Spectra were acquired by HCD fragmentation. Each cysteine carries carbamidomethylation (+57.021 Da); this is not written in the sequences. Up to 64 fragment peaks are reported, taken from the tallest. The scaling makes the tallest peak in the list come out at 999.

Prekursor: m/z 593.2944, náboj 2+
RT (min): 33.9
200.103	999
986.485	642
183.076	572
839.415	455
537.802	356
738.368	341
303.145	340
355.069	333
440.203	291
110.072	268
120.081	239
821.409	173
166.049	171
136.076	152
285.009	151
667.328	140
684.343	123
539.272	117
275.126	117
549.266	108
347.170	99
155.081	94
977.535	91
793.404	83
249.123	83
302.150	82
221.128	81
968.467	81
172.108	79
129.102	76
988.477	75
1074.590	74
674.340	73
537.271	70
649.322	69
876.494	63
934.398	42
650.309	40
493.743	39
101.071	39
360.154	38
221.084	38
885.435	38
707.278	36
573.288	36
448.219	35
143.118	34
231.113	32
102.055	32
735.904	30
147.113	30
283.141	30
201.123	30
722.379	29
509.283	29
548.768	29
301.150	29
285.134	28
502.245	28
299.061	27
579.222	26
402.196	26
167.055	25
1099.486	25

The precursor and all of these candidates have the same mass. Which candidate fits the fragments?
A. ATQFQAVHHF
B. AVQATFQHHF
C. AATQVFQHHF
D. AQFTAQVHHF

D, i.e. AQFTAQVHHF. The counts of b and y ions that match are 7 for A, 2 for B, 2 for C and 11 for D.

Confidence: 0.99
Peak labels:
101.071 immonium Q
110.072 immonium H
120.081 immonium F
172.108 a2
183.076 b2-NH3
200.103 b2
221.128 int. FT-CO
231.113 int. FT-H2O
249.123 int. FT
275.126 int. HH
283.141 int. TAQ-H2O
285.134 y2-H2O
301.150 int. TAQ
303.145 y2
347.170 b3
440.203 y3
448.219 b4
493.743 y8^2
502.245 b9-NH3^2
539.272 y4
548.768 y9-H2O^2
549.266 y9-NH3^2
650.309 y5-NH3
667.328 y5
738.368 y6
821.409 y7-H2O
839.415 y7
968.467 y8-H2O
986.485 y8